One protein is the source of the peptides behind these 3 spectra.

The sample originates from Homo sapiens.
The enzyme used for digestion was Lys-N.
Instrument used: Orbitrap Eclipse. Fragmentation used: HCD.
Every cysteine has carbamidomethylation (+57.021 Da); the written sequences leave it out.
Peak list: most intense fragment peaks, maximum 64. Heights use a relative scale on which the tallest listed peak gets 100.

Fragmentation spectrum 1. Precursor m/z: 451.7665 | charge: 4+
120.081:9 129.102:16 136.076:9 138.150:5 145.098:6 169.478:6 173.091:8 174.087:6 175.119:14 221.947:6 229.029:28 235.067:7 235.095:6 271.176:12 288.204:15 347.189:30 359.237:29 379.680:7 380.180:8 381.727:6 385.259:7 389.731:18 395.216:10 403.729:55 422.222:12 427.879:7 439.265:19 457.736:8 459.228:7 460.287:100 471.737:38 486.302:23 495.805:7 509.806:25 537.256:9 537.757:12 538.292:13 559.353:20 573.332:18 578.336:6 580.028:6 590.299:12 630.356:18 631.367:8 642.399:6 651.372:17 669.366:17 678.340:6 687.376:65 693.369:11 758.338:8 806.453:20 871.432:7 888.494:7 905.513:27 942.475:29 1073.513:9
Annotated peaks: 687.376 y7 | 403.729 b7²⁺ | 347.189 b6²⁺ | 905.513 b8 | 509.806 b9²⁺ | 486.302 y4 | 806.453 b7 | 573.332 y5 | 630.356 y6 | 669.366 y7-H2O | 651.372 b13-NH3²⁺ | 693.369 b6 | 395.216 b7-NH3²⁺ | 385.259 y3 | 888.494 b8-NH3 | 578.336 b5
Top hit: KAQIHDLVLVGGSTRIP [0.99]

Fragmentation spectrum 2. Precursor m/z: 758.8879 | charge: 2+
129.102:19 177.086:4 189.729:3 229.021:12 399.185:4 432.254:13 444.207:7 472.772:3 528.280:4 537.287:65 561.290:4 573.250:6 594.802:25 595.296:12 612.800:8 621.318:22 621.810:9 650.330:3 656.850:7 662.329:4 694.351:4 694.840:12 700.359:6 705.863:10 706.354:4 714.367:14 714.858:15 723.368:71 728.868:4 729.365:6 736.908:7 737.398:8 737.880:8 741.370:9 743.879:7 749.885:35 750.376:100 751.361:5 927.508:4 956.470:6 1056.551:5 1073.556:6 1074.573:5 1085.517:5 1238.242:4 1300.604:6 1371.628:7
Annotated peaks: 750.376 parent-NH3²⁺ | 537.287 y9²⁺ | 749.885 parent-H2O²⁺ | 594.802 y10²⁺ | 621.318 b10²⁺ | 714.367 b12²⁺ | 432.254 y4 | 694.840 y12²⁺ | 705.863 b12-NH3²⁺ | 612.800 b10-NH3²⁺ | 444.207 b4 | 1371.628 y12-NH3 | 1300.604 y11-NH3 | 1073.556 y9 | 573.250 b5 | 956.470 b8 | 1085.517 b9 | 1056.551 y9-NH3 | 927.508 y8-NH3 | 662.329 b11-NH3²⁺ | 561.290 y5 | 528.280 y9-H2O²⁺ | 177.086 y2 | 472.772 y8²⁺
Top hit: KAEDEVQRERVSA [0.99]

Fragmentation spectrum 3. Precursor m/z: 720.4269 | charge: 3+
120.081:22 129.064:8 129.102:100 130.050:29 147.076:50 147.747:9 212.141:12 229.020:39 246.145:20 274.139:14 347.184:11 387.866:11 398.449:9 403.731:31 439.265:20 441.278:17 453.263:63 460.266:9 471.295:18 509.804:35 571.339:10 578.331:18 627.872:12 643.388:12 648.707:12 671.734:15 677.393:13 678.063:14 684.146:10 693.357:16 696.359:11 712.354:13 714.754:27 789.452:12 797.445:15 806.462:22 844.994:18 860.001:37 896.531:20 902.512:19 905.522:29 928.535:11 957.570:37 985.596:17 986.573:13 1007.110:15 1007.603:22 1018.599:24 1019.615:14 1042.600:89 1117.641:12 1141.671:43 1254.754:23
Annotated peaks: 1042.600 y10 | 453.263 b8²⁺ | 147.076 y1 | 1141.671 y11 | 957.570 b18²⁺ | 860.001 y16²⁺ | 509.804 b9²⁺ | 403.731 b7²⁺ | 130.050 y1-NH3 | 905.522 b8 | 714.754 parent-NH3³⁺ | 1018.599 b9 | 1254.754 y12 | 1007.603 b19²⁺ M+1 | 806.462 b7 | 246.145 y2 | 471.295 y4 | 844.994 b16²⁺ | 578.331 b5 | 985.596 y9 | 441.278 b4 | 693.357 b6 | 1007.110 b19²⁺ | 212.141 b4-H2O²⁺ | 627.872 y12²⁺ | 347.184 b6²⁺ | 571.339 y11²⁺ | 129.064 y1-H2O
Top hit: KAQIHDLVLVGGSTRIPKVQ [0.99]

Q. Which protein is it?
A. Heat shock 70 kDa protein 1A (HSPA1A, P0DMV8).

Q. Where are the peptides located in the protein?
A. KAQIHDLVLVGGSTRIP (328-344), KAQIHDLVLVGGSTRIPKVQ (328-347), KAEDEVQRERVSA (526-538).

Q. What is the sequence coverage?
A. Covered: 33 of 641 residues = 5%.